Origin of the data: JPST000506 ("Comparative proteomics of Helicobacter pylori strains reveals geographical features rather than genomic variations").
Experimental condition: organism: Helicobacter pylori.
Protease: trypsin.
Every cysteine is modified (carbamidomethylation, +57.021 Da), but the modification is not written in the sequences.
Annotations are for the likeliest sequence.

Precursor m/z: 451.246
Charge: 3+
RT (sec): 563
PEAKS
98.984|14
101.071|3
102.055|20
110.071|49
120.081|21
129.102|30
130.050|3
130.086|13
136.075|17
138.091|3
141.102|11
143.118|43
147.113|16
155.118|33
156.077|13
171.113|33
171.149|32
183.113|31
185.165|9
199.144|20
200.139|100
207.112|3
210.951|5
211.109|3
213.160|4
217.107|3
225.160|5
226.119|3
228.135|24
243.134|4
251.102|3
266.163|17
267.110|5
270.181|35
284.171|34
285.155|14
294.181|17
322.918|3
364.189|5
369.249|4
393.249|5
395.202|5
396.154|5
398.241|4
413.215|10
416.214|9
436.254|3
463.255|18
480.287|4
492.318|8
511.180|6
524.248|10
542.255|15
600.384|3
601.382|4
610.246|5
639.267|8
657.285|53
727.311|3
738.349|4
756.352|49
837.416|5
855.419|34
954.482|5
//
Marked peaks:
m/z 147.113: y1
m/z 284.171: y2
m/z 413.215: y3
m/z 207.112: y3 2+
m/z 542.255: y4
m/z 657.285: y5
m/z 756.352: y6
m/z 855.419: y7
m/z 954.482: y8
m/z 228.135: b2
m/z 285.155: b3
m/z 398.241: b4
m/z 129.102: y1-H2O
m/z 130.086: y1-NH3
m/z 266.163: y2-H2O
m/z 395.202: y3-H2O
m/z 524.248: y4-H2O
m/z 639.267: y5-H2O
m/z 738.349: y6-H2O
m/z 837.416: y7-H2O
m/z 211.109: b2-NH3
m/z 480.287: b5-NH3
m/z 200.139: a2
m/z 143.118: internal-LG-CO
m/z 171.113: internal-LG
m/z 171.149: internal-VV-CO
m/z 185.165: internal-LV-CO
m/z 199.144: internal-VV
m/z 213.160: internal-LV
m/z 267.110: internal-EH
m/z 270.181: internal-GLV
m/z 369.249: internal-GLVV
m/z 396.154: internal-EEH
m/z 511.180: internal-DEEH
m/z 102.055: immonium E
m/z 110.071: immonium H
Top hit: NLGLVVVDEEHK (confidence 0.99)
Modified residues: none
Elemental formula: C59H98N16O20
Intensity explained: 74%
Cleavages seen: 10 of 11
Taxon: Helicobacter pylori
Neutral mass: 1350.716 Da